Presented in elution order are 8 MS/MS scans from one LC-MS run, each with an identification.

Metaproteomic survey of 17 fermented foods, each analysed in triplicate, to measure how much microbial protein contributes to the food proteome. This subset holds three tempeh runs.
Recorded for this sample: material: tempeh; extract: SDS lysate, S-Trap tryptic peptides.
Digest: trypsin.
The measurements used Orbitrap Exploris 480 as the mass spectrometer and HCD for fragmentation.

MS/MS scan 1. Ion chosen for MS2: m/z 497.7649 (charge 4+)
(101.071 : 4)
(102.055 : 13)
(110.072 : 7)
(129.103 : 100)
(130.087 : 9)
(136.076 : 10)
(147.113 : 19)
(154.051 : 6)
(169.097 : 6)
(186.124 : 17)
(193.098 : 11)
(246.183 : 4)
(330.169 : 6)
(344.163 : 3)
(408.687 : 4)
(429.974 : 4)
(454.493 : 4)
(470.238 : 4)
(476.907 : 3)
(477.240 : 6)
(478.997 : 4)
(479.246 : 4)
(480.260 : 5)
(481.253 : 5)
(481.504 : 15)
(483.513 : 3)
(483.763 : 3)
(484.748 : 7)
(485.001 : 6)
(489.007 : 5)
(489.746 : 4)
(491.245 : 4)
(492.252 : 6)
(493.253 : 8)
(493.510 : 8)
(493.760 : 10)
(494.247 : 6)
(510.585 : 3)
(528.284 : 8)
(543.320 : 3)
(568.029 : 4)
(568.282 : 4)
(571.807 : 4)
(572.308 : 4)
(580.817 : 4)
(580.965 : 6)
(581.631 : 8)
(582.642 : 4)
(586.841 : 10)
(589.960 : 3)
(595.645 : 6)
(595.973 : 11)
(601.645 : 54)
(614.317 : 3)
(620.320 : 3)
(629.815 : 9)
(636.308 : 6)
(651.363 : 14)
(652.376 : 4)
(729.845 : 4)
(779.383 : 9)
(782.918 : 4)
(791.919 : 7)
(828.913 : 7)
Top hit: GKGYGSHESAGGRGDKVVVK
Confidence: 90%
Assigned peaks:
102.055	Imm-E
110.072	Imm-H
129.103	y1-H2O
130.087	y1-NH3
136.076	Imm-Y
147.113	y1
169.097	b2-NH3
186.124	b2
246.183	y2
344.163	b7 2+
408.687	b8 2+
480.260	y14 3+
483.513	y19 4+
483.763	y19 4+ isotope
493.253	precursor-H2O 4+
493.510	precursor-NH3 4+
493.760	precursor-NH3 4+ isotope
528.284	y16 3+
543.320	y11 2+
581.631	b18 3+
582.642	y17 3+
586.841	y12 2+
601.645	y18 3+
651.363	y13 2+
782.918	y16-H2O 2+
791.919	y16 2+

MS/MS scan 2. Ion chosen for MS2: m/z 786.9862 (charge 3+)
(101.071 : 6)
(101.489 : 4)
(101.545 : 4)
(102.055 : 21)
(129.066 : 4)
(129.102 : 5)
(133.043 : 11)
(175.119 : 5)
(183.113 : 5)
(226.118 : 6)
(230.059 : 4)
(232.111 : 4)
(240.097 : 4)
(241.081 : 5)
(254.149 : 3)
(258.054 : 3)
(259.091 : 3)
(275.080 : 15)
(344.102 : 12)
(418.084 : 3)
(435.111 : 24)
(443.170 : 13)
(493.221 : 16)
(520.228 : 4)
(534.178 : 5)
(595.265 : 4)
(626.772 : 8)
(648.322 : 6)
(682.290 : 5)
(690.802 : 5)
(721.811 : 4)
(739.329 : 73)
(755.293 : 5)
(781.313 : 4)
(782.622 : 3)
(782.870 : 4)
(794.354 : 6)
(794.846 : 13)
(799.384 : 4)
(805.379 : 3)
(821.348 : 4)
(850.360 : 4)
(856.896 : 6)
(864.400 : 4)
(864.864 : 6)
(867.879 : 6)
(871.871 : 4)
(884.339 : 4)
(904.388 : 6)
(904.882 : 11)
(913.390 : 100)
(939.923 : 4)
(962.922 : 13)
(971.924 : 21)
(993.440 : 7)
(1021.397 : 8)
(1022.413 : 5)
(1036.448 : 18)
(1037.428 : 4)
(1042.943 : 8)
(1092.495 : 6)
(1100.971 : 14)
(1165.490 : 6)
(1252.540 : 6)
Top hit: C(+57.02)NC(+57.02)VPSGTYGNKHEC(+57.02)PC(+57.02)YR
Confidence: 99%
Assigned peaks:
102.055	Imm-E
133.043	a1
175.119	y1
258.054	b2-NH3
275.080	b2
418.084	b3-NH3
435.111	b3
534.178	b4
595.265	y4
755.293	y5
781.313	precursor-NH3 3+
821.348	y13 2+
864.864	y14 2+
884.339	y6
904.388	y15-H2O 2+
904.882	y15-NH3 2+
913.390	y15 2+
962.922	y16 2+
1021.397	y7
1042.943	y17 2+

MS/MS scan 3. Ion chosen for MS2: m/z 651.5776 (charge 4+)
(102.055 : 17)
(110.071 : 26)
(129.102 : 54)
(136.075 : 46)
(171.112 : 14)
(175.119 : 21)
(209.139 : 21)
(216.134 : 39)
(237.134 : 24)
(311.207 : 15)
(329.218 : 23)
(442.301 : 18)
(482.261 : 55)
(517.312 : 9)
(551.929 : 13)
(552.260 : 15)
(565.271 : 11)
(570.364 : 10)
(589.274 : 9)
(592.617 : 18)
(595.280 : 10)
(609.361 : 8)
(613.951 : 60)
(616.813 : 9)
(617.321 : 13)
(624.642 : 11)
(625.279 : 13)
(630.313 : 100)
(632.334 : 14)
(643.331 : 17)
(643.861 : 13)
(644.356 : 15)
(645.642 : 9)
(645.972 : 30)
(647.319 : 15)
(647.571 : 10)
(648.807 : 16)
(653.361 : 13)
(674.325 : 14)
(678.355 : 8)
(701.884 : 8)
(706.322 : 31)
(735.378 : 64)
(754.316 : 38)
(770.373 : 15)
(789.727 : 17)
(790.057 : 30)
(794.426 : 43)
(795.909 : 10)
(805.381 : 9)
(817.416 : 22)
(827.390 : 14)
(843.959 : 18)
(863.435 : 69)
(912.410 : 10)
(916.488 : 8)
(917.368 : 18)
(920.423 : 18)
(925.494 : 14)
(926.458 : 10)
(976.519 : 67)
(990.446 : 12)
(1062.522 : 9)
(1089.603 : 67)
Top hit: HVADMAEYVGQKTKEVGQDIQTR
Confidence: 99%
Assigned peaks:
102.055	Imm-E
110.071	Imm-H
136.075	Imm-Y
175.119	y1
209.139	a2
237.134	b2
517.312	y4
617.321	y16 3+
625.279	b6
632.334	y5
647.319	precursor-NH3 4+
647.571	precursor-NH3 4+ isotope
701.884	y12 2+
754.316	b7
789.727	y21 3+
790.057	y21 3+ isotope
794.426	y14 2+
817.416	y7
843.959	y15 2+
916.488	y8
917.368	b8
925.494	y16 2+

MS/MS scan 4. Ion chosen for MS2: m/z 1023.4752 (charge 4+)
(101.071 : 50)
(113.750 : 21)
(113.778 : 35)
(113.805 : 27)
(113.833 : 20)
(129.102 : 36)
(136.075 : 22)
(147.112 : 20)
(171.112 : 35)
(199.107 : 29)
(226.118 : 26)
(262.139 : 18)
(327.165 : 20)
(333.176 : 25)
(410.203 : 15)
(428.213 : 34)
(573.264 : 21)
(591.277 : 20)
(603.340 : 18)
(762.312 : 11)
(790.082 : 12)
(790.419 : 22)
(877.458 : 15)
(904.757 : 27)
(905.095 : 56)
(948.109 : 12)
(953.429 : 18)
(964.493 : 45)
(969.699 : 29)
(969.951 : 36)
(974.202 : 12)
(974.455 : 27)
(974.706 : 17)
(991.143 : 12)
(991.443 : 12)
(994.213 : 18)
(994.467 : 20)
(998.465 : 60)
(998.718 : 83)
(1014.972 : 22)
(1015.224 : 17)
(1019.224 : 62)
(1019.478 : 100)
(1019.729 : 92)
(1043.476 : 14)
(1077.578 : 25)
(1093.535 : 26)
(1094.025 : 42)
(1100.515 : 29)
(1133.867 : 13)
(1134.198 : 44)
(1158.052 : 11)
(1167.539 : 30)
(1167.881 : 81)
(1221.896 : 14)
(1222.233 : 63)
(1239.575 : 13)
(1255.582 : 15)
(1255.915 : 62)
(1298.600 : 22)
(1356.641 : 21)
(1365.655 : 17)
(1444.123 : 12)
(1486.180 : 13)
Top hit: TPQTYTTTQVEEPHYEPSNESSYTDKISSATTAIADK
Confidence: 90%
Assigned peaks:
101.071	Imm-Q
129.102	y1-H2O
136.075	Imm-Y
147.112	y1
171.112	a2
199.107	b2
262.139	y2
327.165	b3
333.176	y3
410.203	b4-H2O
428.213	b4
573.264	b5-H2O
591.277	b5
603.340	y12 2+
877.458	y9
904.757	y25 3+
905.095	y25 3+ isotope
953.429	b16 2+
964.493	y10
1019.224	precursor-NH3 4+
1019.478	precursor-NH3 4+ isotope
1019.729	precursor-NH3 4+ 2nd isotope
1077.578	y11
1093.535	y21 2+
1133.867	y31 3+
1134.198	y31 3+ isotope
1158.052	y22 2+
1167.539	y32 3+
1167.881	y32 3+ isotope
1221.896	y33 3+
1239.575	y23 2+
1255.582	y34 3+
1255.915	y34 3+ isotope
1356.641	y25 2+

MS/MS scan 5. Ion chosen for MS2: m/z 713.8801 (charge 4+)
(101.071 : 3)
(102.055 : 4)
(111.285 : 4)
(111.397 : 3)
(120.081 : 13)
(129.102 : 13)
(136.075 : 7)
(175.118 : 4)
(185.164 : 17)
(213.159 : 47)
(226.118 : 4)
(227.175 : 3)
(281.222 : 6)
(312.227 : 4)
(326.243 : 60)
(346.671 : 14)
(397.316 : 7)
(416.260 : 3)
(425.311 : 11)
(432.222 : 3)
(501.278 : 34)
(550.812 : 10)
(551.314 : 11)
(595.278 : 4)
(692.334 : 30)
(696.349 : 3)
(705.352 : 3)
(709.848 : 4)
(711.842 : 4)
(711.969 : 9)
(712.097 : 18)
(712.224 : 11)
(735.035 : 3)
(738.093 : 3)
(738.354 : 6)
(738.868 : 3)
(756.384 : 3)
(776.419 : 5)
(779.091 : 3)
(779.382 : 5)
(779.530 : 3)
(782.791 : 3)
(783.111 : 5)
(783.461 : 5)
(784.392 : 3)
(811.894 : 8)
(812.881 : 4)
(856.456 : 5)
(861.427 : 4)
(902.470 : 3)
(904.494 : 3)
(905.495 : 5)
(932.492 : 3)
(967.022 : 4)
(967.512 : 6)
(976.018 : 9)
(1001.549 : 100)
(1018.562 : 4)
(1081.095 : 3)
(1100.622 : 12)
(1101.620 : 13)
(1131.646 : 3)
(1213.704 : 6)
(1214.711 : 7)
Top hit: FKVQGFPTILVFGADKDSPIPYEGAR
Confidence: 90%
Assigned peaks:
101.071	Imm-Q
102.055	Imm-E
120.081	Imm-F
136.075	Imm-Y
175.118	y1
227.175	int. IL
346.671	y6 2+
432.222	y4
501.278	b9-NH3 2+
595.278	y5
692.334	y6
709.848	y13 2+
738.354	y14 2+
811.894	y15 2+
861.427	y16 2+
902.470	y8
905.495	b8
932.492	b17 2+
967.022	b18-H2O 2+
967.512	b18-NH3 2+
976.018	b18 2+
1001.549	b9-NH3
1018.562	b9
1081.095	b20 2+
1131.646	b10
1213.704	b11-NH3
1214.711	b11-NH3 isotope
Likely interfering peptide: VLIVPQNFVVAAR, charge 2, m/z 713.43; its peaks: b2 213.159, b3 326.243, y4 416.260, b4 425.311, y8 904.494, y10 1100.622

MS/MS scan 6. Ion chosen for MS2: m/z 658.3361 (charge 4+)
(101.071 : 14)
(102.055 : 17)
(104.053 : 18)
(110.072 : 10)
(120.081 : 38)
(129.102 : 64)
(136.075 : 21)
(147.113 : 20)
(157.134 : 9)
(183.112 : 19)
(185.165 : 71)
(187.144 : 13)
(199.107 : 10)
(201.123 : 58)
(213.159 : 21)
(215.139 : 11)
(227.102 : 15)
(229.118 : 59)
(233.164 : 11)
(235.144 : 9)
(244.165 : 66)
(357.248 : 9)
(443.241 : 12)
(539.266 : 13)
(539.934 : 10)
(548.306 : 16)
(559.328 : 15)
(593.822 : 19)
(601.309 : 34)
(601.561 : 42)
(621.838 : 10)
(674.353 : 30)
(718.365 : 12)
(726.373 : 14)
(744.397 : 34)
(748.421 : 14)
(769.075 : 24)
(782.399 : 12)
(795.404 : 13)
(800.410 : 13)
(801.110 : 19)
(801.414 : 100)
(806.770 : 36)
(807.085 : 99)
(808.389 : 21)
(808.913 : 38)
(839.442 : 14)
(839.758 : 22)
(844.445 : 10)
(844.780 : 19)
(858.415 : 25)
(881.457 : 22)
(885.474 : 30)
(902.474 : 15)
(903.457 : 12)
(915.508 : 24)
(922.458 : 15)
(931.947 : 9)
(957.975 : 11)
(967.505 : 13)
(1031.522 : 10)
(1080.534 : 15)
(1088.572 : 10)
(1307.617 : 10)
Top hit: IDPELEKEIGAKFEEDLDAMLPK
Confidence: 99%
Assigned peaks:
102.055	Imm-E
104.053	Imm-M
120.081	Imm-F
129.102	y1-H2O
147.113	y1
201.123	a2
229.118	b2
244.165	y2
357.248	y3
559.328	y5
601.309	y21 4+
601.561	y21 4+ isotope
674.353	y6
718.365	y12 2+
726.373	int. PELEKE
782.399	y14 2+
800.410	b14 2+
801.414	y21 3+
839.758	y22 3+
902.474	y8
903.457	y16 2+
922.458	b16 2+
967.505	y17 2+
1031.522	y9
1088.572	y19 2+
1307.617	y11

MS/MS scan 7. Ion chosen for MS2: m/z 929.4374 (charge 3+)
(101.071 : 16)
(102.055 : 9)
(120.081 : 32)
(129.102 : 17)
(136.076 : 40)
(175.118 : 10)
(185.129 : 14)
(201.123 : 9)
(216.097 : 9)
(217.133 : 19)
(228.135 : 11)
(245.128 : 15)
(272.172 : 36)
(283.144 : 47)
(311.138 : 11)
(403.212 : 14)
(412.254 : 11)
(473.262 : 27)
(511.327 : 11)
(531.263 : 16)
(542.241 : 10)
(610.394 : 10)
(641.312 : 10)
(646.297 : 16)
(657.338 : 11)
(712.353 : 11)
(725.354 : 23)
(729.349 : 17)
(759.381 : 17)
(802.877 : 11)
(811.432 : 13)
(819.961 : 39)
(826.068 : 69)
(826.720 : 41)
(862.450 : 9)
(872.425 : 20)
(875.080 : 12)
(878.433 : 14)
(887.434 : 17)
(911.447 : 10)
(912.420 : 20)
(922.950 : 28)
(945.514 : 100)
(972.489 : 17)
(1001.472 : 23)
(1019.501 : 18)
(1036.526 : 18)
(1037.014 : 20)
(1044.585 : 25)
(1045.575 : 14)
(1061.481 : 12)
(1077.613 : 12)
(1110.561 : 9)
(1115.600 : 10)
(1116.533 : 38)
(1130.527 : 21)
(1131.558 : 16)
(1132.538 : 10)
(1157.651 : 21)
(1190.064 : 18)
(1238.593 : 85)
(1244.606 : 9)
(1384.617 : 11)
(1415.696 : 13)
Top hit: YFPFC(+57.02)QVASRDGPLEFFGFSTSAR
Confidence: 99%
Assigned peaks:
101.071	Imm-Q
102.055	Imm-E
120.081	Imm-F
136.076	Imm-Y
175.118	y1
283.144	a2
311.138	b2
725.354	y7
826.068	y22 3+
872.425	y8
875.080	y23 3+
878.433	y16-H2O 2+
887.434	y16 2+
922.950	y17 2+
972.489	y18 2+
1001.472	y9-H2O
1019.501	y9
1036.526	y19 2+
1116.533	y20 2+
1130.527	y10-H2O
1190.064	y21 2+
1238.593	y22 2+
1244.606	y11-NH3
1415.696	y13

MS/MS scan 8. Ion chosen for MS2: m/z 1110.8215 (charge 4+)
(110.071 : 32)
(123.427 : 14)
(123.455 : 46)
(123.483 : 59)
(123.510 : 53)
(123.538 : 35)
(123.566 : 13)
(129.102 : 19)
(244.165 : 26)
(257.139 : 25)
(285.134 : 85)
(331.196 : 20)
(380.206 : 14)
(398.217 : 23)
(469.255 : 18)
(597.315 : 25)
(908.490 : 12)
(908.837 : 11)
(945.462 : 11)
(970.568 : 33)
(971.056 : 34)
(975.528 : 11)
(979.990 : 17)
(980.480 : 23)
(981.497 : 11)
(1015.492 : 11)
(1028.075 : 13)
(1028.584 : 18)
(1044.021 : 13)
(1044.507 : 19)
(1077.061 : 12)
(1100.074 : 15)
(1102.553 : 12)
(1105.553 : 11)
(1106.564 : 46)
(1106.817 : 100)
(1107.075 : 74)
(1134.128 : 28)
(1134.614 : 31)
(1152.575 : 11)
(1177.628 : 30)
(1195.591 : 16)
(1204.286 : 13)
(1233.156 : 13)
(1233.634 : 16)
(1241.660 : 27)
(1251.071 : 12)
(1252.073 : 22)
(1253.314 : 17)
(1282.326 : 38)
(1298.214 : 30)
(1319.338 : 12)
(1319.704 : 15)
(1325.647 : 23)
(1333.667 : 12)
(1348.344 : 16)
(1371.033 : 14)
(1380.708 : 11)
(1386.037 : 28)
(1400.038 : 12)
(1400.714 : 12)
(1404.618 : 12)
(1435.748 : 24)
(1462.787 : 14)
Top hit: HFLAQSFNTNEDIAEKLQSPDDERKQIVTVEGGLSVISPK
Confidence: 90%
Assigned peaks:
110.071	Imm-H
129.102	y1-H2O
244.165	y2
257.139	a2
285.134	b2
331.196	y3
380.206	b3-H2O
398.217	b3
469.255	b4
597.315	b5
908.490	y25 3+
945.462	b8
970.568	y18 2+
979.990	b17 2+
1028.075	y19 2+
1028.584	y19 2+ isotope
1044.021	b18 2+
1077.061	y20-NH3 2+
1106.564	precursor-NH3 4+
1106.817	precursor-NH3 4+ isotope
1107.075	precursor-NH3 4+ 2nd isotope
1134.128	y21 2+
1177.628	y22 2+
1233.156	y23-NH3 2+
1241.660	y23 2+
1251.071	b22 2+
1298.214	y24 2+
1348.344	y37 3+
1386.037	y38 3+
1404.618	b12